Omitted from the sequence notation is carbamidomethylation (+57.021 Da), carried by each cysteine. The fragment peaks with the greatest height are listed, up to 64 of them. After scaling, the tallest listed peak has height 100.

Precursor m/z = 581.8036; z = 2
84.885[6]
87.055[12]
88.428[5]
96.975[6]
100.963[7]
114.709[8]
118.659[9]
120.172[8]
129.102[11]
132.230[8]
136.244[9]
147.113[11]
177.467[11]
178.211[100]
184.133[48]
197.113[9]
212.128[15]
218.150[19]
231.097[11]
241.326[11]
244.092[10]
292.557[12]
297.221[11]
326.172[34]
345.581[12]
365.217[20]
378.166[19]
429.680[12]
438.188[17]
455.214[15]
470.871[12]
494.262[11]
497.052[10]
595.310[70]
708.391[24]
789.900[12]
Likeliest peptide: no confident match
Observed mass: 1161.593 Da

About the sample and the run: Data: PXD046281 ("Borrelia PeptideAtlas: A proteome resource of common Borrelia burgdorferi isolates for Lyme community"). The origin of the sample is Borreliella burgdorferi. Experimental condition: run type: fraction series; strain: B31-5A4; extract: total proteome, high pH reversed-phase fractionation; fraction: fraction 1.